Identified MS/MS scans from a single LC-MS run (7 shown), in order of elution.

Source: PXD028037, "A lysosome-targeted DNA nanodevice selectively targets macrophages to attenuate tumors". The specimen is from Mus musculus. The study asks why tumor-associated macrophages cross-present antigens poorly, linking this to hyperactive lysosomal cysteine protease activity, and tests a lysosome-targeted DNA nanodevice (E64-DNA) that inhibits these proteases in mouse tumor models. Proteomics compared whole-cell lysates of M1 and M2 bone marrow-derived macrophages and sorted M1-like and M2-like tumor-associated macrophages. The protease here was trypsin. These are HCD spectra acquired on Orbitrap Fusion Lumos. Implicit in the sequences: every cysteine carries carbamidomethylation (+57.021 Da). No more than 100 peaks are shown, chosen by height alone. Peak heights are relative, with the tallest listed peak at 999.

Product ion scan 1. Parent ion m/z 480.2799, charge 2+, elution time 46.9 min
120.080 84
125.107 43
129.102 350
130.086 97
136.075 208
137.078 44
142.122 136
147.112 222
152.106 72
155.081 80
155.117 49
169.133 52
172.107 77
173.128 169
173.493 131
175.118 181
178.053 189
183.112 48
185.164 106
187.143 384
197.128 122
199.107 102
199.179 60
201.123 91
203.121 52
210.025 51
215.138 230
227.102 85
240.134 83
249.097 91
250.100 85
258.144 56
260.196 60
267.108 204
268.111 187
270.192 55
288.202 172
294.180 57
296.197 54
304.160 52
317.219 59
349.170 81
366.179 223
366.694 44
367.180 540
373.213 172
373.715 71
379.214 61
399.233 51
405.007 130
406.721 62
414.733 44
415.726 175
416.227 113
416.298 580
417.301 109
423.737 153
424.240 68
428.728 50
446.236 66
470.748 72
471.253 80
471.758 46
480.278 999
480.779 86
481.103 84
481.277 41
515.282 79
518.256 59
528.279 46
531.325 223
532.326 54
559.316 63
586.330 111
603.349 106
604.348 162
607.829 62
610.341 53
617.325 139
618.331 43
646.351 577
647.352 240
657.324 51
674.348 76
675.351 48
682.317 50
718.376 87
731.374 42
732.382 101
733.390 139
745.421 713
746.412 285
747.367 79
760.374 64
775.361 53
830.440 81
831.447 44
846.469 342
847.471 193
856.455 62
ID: LTVDDIRK (confidence 99%)
What each peak is: 129.102 is y1-H2O | 130.086 is y1-NH3 | 147.112 is y1 | 187.143 is a2 | 197.128 is b2-H2O | 215.138 is b2 | 296.197 is b3-H2O | 373.213 is y6^2 | 373.715 is y6^2+i | 414.733 is y7-H2O^2 | 416.298 is y3 | 417.301 is y3+i | 423.737 is y7^2 | 424.240 is y7^2+i | 480.278 is precursor^2 | 480.779 is precursor^2+i | 481.277 is precursor^2+2i | 531.325 is y4 | 532.326 is y4+i | 646.351 is y5 | 647.352 is y5+i | 745.421 is y6 | 846.469 is y7 | 847.471 is y7+i

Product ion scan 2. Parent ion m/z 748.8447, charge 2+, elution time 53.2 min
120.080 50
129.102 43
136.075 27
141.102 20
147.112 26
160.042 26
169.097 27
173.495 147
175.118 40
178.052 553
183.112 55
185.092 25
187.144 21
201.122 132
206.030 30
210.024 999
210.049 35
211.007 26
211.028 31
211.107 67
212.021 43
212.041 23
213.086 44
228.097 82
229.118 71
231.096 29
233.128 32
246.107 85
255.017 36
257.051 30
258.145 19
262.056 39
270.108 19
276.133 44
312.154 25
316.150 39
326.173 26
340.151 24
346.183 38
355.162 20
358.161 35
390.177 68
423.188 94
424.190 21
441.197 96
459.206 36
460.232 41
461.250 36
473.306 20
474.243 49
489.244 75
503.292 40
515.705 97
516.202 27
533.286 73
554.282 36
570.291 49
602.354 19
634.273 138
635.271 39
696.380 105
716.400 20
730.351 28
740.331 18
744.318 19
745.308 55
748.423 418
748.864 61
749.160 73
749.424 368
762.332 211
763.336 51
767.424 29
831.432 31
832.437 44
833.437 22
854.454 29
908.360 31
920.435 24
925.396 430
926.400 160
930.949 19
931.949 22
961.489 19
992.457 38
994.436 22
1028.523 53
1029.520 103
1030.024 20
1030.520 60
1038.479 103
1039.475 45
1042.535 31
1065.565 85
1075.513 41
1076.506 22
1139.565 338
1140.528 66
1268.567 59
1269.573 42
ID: EVETLYQCQGNR (confidence 99%)
What each peak is: 136.075 is imm. Y | 175.118 is y1 | 201.122 is a2 | 211.107 is b2-H2O | 229.118 is b2 | 340.151 is b3-H2O | 346.183 is y3 | 358.161 is b3 | 441.197 is b4-H2O | 459.206 is b4 | 474.243 is y4 | 554.282 is b5-H2O | 634.273 is y5 | 635.271 is y5+i | 740.331 is precursor-NH3^2 | 745.308 is y6-NH3 | 762.332 is y6 | 763.336 is y6+i | 908.360 is y7-NH3 | 925.396 is y7 | 926.400 is y7+i | 1038.479 is y8 | 1039.475 is y8+i | 1268.567 is y10 | 1269.573 is y10+i

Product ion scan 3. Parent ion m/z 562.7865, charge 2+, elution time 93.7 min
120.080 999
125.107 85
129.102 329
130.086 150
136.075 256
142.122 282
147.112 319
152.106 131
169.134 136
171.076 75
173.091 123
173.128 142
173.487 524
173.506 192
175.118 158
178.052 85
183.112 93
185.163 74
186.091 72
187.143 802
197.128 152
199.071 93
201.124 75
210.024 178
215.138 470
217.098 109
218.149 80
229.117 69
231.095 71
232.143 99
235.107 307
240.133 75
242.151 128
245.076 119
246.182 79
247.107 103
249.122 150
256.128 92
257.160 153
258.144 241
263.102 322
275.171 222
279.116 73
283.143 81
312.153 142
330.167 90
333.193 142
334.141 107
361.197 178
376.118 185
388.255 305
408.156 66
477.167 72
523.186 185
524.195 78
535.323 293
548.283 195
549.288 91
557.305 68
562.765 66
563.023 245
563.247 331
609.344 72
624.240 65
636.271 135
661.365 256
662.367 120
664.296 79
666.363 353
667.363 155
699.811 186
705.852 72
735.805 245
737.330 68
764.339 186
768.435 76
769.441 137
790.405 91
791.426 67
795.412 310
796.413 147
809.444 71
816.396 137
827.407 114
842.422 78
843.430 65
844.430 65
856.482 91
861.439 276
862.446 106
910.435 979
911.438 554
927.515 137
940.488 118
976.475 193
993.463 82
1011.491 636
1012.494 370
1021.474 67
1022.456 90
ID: LTDEMFLQK (confidence 99%)
What each peak is: 120.080 is imm. F | 129.102 is y1-H2O | 130.086 is y1-NH3 | 147.112 is y1 | 187.143 is a2 | 197.128 is b2-H2O | 215.138 is b2 | 257.160 is y2-H2O | 258.144 is y2-NH3 | 275.171 is y2 | 312.153 is b3-H2O | 330.167 is b3 | 376.118 is internal DEM | 388.255 is y3 | 408.156 is internal EMF | 477.167 is internal TDEM | 523.186 is internal DEMF | 535.323 is y4 | 666.363 is y5 | 667.363 is y5+i | 795.412 is y6 | 796.413 is y6+i | 910.435 is y7 | 911.438 is y7+i | 993.463 is y8-H2O | 1011.491 is y8 | 1012.494 is y8+i

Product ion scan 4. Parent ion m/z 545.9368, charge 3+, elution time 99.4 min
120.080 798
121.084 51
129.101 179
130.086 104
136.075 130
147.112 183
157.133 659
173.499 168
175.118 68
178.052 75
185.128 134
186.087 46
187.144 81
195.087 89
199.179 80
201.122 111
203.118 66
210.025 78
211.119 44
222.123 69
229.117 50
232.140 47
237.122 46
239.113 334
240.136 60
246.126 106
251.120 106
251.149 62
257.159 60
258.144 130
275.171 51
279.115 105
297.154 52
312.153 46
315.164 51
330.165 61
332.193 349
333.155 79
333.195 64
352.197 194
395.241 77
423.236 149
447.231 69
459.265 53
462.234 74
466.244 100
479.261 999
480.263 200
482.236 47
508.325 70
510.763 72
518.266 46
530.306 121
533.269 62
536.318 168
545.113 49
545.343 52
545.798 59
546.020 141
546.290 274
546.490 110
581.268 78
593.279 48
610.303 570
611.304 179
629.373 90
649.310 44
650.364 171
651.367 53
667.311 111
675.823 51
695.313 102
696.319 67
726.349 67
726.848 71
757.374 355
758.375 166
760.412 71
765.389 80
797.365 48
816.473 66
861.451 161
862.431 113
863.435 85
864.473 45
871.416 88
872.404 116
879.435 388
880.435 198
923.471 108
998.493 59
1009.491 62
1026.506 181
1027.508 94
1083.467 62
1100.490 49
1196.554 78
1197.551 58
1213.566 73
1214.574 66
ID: KEPESYDGIVTNQR (confidence 85%); alternatively something unlisted (confidence 15%)
What each peak is: 136.075 is imm. Y | 175.118 is y1 | 240.136 is b2-H2O | 251.120 is y4-NH3^2 | 258.144 is b2 | 518.266 is y4 | 533.269 is y9^2 | 610.303 is b11^2 | 667.311 is b12^2
Looks chimeric with: DITMVAGGLGR (2+), giving 229.117 is b2 | 232.140 is y2 | 330.165 is b3 | 459.265 is y5 | 530.306 is y6 | 629.373 is y7 | 760.412 is y8

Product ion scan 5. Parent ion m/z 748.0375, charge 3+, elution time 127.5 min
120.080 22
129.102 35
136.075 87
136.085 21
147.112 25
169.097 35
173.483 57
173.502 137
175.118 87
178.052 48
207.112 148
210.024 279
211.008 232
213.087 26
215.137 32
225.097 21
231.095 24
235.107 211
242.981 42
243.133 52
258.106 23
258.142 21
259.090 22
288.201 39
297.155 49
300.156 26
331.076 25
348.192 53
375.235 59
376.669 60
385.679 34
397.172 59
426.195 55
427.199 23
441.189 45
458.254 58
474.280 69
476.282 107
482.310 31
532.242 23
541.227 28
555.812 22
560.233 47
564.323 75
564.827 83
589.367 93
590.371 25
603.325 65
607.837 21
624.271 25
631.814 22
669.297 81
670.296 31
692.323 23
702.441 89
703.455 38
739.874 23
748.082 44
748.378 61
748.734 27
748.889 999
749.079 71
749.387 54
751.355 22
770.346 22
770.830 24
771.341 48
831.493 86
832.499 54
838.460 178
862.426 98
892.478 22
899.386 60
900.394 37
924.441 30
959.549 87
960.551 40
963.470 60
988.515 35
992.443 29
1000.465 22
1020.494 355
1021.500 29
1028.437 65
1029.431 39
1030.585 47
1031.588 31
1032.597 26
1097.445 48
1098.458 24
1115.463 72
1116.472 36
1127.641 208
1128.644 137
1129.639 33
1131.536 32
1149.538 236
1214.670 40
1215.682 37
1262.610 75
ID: HSAGSTQTEESPAQELLTSLR (confidence 99%)
What each peak is: 175.118 is y1 | 225.097 is b2 | 288.201 is y2 | 297.155 is internal PAQ | 375.235 is y3 | 376.669 is b8-H2O^2 | 385.679 is b8^2 | 426.195 is internal PAQE | 427.199 is internal PAQE+i | 441.189 is b9-H2O^2 | 476.282 is y4 | 541.227 is b6 | 555.812 is y10-NH3^2 | 564.323 is y10^2 | 564.827 is y10^2+i | 589.367 is y5 | 590.371 is y5+i | 607.837 is y11^2 | 669.297 is b7 | 670.296 is b7+i | 702.441 is y6 | 770.346 is b8 | 770.830 is b15^2 | 831.493 is y7 | 832.499 is y7+i | 899.386 is b9 | 900.394 is b9+i | 959.549 is y8 | 960.551 is y8+i | 1028.437 is b10 | 1030.585 is y9 | 1031.588 is y9+i | 1032.597 is y9+2i | 1097.445 is b11-H2O | 1115.463 is b11 | 1116.472 is b11+i | 1127.641 is y10 | 1128.644 is y10+i | 1129.639 is y10+2i | 1214.670 is y11 | 1215.682 is y11+i
Looks chimeric with: AYLEGTCVEWLR (2+), giving 235.107 is b2 | 348.192 is b3 | 474.280 is y3 | 603.325 is y4 | 862.426 is y6 | 963.470 is y7 | 1020.494 is y8 | 1149.538 is y9

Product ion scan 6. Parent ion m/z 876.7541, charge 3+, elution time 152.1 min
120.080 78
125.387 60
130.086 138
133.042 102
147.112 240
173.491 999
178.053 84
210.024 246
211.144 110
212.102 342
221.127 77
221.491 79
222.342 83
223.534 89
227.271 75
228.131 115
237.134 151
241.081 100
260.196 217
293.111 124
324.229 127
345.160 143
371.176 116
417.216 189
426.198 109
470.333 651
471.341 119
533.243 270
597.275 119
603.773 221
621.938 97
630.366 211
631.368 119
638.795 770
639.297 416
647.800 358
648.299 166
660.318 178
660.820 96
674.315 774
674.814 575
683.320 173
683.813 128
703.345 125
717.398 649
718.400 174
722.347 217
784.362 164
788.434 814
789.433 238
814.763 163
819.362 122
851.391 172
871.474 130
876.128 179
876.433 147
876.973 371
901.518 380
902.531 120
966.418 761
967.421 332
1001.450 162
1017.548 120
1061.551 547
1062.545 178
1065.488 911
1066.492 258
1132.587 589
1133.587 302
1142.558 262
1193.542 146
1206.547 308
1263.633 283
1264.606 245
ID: HVVQEEEDVQTAMACLASCPLLK (confidence 99%)
What each peak is: 130.086 is y1-NH3 | 133.042 is imm. C(cam) | 147.112 is y1 | 211.144 is internal PL | 237.134 is b2 | 260.196 is y2 | 324.229 is internal PLL | 345.160 is internal ACL | 371.176 is internal CPL | 426.198 is b7^2 | 470.333 is y4 | 471.341 is y4+i | 533.243 is b9^2 | 597.275 is b10^2 | 630.366 is y5 | 631.368 is y5+i | 638.795 is b11-H2O^2 | 639.297 is b11-H2O^2+i | 647.800 is b11^2 | 648.299 is b11^2+i | 674.315 is b12-H2O^2 | 674.814 is b12-H2O^2+i | 683.320 is b12^2 | 717.398 is y6 | 718.400 is y6+i | 722.347 is b6 | 784.362 is b14^2 | 788.434 is y7 | 789.433 is y7+i | 851.391 is b7 | 901.518 is y8 | 966.418 is b8 | 967.421 is b8+i | 1061.551 is y9 | 1062.545 is y9+i | 1065.488 is b9 | 1066.492 is b9+i | 1132.587 is y10 | 1133.587 is y10+i | 1193.542 is b10 | 1263.633 is y11

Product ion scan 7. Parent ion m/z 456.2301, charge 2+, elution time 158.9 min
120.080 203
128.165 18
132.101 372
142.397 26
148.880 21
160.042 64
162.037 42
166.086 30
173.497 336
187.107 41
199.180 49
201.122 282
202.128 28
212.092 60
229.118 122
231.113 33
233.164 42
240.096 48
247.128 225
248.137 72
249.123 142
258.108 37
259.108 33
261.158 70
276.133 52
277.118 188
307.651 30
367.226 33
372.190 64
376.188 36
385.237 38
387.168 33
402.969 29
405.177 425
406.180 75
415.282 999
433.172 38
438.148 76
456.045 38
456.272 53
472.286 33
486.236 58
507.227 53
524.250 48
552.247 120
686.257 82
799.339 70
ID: FEQFLDI (confidence 98%)
What each peak is: 120.080 is imm. F | 132.101 is y1 | 229.118 is y2-H2O | 247.128 is y2 | 249.123 is a2 | 259.108 is b2-H2O | 277.118 is b2 | 376.188 is internal FLD | 387.168 is b3-H2O | 405.177 is b3 | 406.180 is b3+i | 524.250 is a4 | 552.247 is b4